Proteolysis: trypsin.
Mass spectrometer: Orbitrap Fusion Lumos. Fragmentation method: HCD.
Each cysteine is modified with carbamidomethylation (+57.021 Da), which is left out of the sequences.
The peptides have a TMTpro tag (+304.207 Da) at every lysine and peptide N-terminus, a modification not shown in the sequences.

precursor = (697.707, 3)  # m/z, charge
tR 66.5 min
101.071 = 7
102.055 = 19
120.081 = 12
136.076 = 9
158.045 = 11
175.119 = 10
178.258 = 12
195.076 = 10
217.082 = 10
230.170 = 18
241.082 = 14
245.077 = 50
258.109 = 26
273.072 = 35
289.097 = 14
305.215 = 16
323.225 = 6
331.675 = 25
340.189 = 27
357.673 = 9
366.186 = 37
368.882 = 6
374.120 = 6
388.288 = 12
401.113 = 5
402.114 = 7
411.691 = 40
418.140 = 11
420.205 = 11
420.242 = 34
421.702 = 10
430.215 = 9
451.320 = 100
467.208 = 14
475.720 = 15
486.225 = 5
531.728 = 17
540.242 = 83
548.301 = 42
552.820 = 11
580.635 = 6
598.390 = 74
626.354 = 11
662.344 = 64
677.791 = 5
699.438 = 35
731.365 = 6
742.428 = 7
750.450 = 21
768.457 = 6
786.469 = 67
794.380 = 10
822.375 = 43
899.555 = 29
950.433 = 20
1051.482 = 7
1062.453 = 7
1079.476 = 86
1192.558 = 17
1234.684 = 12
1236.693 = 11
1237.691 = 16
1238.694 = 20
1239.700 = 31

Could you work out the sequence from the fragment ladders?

The precursor m/z of 697.707 at charge 3+ translates to a neutral mass of 2090.099 Da.

Here is the y series, read from the C-terminus and starting from water plus a proton (19.018):
y1 451.320: +432.302 = K(+304.21)
y2 598.390: +147.070 = F
y3 699.438: +101.048 = T
y4 786.469: +87.031 = S
y5 899.555: +113.086 = L/I
Interval from the last y ion to the full peptide (MH+): 1191.55 = residues left unassigned

b series (read from the N-terminus; start 1.007, a proton):
b1 420.242: +419.235 = D with the terminal +304.21
b2 548.301: +128.059 = Q
b3 662.344: +114.043 = N
b4 822.375: +160.031 = C(+57.02)
b5 950.433: +128.058 = Q
b6 1079.476: +129.043 = E
b7 1192.558: +113.082 = L/I

Match = DQNCQEILSTFK, mass (calc.) = 2090.096 Da. The steps do not tell L from I, so the letters chosen there are not shown by the ladders.

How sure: 99%
Assignments:
Imm-Q	101.07
Imm-E	102.06
Imm-F	120.08
internal-QE	258.11
internal-CQ	289.10
whole tag	305.22
internal-CQE	418.14
b1+	420.24
y1+	451.32
b2+	548.30
y2+	598.39
b3+	662.34
y3+	699.44
y4-H2O+	768.46
y4+	786.47
a4+	794.38
b4+	822.38
y5+	899.56
b5+	950.43
a6+	1051.48
b6-NH3+	1062.45
b6+	1079.48
b7+	1192.56